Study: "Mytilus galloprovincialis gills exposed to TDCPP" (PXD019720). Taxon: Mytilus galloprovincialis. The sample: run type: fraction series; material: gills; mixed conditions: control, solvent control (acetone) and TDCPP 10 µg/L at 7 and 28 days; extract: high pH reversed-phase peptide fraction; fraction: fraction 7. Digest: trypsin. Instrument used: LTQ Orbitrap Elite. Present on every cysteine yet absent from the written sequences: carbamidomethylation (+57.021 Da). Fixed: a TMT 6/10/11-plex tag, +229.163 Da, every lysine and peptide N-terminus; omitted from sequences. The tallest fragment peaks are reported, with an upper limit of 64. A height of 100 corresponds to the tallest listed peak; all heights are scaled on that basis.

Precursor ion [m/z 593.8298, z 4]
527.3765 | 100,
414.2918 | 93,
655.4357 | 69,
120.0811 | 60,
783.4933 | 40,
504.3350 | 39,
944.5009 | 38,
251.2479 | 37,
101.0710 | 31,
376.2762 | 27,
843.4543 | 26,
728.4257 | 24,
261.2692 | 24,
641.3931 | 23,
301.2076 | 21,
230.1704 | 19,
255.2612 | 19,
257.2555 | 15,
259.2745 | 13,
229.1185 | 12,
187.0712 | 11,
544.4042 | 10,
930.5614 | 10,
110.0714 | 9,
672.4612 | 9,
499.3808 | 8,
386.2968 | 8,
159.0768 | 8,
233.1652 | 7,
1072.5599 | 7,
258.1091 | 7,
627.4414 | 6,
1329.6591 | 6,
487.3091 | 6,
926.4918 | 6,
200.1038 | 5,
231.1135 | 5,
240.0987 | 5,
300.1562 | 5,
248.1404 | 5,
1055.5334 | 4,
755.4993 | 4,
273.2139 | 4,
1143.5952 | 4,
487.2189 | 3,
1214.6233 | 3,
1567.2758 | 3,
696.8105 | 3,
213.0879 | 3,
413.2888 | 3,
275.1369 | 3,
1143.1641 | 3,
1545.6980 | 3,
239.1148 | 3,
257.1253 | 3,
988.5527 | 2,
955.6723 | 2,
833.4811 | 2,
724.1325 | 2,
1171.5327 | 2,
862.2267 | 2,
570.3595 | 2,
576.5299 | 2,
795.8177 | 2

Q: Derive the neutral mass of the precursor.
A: 2371.290 Da, obtained as 4 × (m/z − 1.00728).

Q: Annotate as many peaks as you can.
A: 376.28 -> y1 +K, 504.34 -> y2 +Q, 641.39 -> y3 +H, 728.43 -> y4 +S, 843.45 -> y5 +D, 944.50 -> y6 +T, 1072.56 -> y7 +Q, 1143.60 -> y8 +A, 1214.62 -> y9 +A, 1329.66 -> y10 +D, 301.21 -> b1 +A, 414.29 -> b2 +L, 527.38 -> b3 +I, 655.44 -> b4 +Q, 783.49 -> b5 +Q, 930.56 -> b6 +F, 487.31 -> y2-NH3, 926.49 -> y6-H2O, 1055.53 -> y7-NH3, 273.21 -> a1, 386.30 -> a2, 499.38 -> a3, 627.44 -> a4, 755.50 -> a5, 159.08 -> DA-CO internal, 187.07 -> DA internal, 200.10 -> AQ internal, 229.12 -> ID internal, 257.13 -> QQ internal, 258.11 -> DAA internal, 300.16 -> IDA internal, 101.07 -> immonium Q, 110.07 -> immonium H, 120.08 -> immonium F, 230.17 -> intact tag

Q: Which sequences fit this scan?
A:
#1 ALIQQFIDAAQTDSHQK	99%

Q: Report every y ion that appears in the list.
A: y1, y2, y3, y4, y5, y6, y7, y8, y9 and y10.

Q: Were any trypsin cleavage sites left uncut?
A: There are none.